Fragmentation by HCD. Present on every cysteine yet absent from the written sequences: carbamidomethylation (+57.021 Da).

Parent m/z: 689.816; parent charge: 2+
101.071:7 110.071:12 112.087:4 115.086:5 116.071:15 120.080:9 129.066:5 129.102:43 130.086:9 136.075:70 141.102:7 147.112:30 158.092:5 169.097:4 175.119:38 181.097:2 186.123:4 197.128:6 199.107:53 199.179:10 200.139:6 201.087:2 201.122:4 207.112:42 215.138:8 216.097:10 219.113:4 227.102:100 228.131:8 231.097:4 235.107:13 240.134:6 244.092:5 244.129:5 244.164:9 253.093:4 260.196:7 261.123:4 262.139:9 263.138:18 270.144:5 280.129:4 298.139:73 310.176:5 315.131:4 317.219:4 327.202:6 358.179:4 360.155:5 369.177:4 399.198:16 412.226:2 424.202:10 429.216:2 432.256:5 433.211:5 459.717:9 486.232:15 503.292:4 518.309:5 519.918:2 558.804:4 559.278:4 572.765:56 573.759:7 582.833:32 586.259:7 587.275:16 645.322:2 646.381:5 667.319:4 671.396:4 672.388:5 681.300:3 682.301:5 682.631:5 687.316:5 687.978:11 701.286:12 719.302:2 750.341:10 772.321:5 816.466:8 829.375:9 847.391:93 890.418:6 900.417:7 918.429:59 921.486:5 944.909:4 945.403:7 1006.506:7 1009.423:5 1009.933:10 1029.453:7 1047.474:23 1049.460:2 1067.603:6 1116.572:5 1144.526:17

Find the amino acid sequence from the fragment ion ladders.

Precursor at m/z 689.816 and 2+, hence neutral mass 1377.617 Da.

y ladder from the C-terminus, baseline water + proton = 19.018:
y1 147.112: +128.094 = K
y2 262.139: +115.027 = D
y3 399.198: +137.059 = H
y4 486.232: +87.034 = S
y5 587.275: +101.043 = T
y6 750.341: +163.066 = Y
y7 847.391: +97.050 = P
y8 918.429: +71.038 = A
y9 1047.474: +129.045 = E
y10 1144.526: +97.052 = P
MH+ minus the last y ion: 234.10 = a gap that may be A + Y, or F + S, or H + P (this step gives no order)

Partial sequence: [234.10]PEAPYTSHDK.

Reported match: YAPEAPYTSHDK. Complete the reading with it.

- YA: calculated 234.100, observed 234.10
Its calculated mass is 1377.620 Da, and the precursor gives 1377.617.

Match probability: 0.99
Marked peaks:
110.071,H immonium
129.102,y1-H2O
130.086,y1-NH3
136.075,Y immonium
141.102,internal AP-CO
147.112,y1
169.097,internal AP
199.107,internal PE-CO
201.087,internal EA
207.112,a2
227.102,internal PE
235.107,b2
244.129,y2-H2O
253.093,internal HD
261.123,internal PY
262.139,y2
280.129,internal APE-H2O
298.139,internal APE
369.177,internal APEA
399.198,y3
424.202,y7²⁺
459.717,y8²⁺
486.232,y4
572.765,y10²⁺
586.259,internal PYTSH
587.275,y5
681.300,precursor-NH3²⁺
701.286,internal PYTSHD
750.341,y6
829.375,y7-H2O
847.391,y7
900.417,y8-H2O
918.429,y8
1029.453,y9-H2O
1047.474,y9
1144.526,y10